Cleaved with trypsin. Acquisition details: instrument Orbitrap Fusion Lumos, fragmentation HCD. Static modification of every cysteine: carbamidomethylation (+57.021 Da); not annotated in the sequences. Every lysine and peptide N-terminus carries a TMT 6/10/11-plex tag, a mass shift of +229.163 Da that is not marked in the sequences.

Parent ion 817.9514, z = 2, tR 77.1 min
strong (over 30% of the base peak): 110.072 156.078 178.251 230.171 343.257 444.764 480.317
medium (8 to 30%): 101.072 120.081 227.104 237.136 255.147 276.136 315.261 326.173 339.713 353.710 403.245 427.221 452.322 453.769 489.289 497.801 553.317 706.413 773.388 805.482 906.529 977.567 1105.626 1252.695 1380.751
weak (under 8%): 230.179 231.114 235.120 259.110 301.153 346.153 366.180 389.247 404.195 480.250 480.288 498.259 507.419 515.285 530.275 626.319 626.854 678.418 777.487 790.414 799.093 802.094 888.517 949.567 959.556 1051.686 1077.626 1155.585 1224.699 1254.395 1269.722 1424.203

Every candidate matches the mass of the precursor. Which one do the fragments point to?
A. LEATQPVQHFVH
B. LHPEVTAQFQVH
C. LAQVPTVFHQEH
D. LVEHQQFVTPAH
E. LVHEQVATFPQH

B: LHPEVTAQFQVH. Match counts for b and y ions: 4 for A, 17 for B, 2 for C, 2 for D and 2 for E.

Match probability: 99%
Fragment ions:
* 156.078 = y1
* 255.147 = y2
* 530.275 = y4
* 1155.585 = y10
* 343.257 = b1
* 480.317 = b2
* 706.413 = b4
* 805.482 = b5
* 906.529 = b6
* 453.769 = b6++
* 977.567 = b7
* 489.289 = b7++
* 1105.626 = b8
* 553.317 = b8++
* 1252.695 = b9
* 626.854 = b9++
* 1380.751 = b10
* 237.136 = y2-H2O
* 366.180 = y3-NH3
* 888.517 = b6-H2O
* 444.764 = b6-H2O++
* 959.556 = b7-H2O
* 315.261 = a1
* 452.322 = a2
* 678.418 = a4
* 777.487 = a5
* 949.567 = a7
* 1077.626 = a8
* 1224.699 = a9
* 227.104 = internal PE
* 235.120 = internal HP
* 276.136 = internal QF
* 301.153 = internal TAQ
* 326.173 = internal PEV
* 404.195 = internal QFQ
* 427.221 = internal PEVT
* 498.259 = internal PEVTA
* 626.319 = internal PEVTAQ
* 101.072 = Q immonium
* 110.072 = H immonium
* 120.081 = F immonium
* 230.171 = tag ion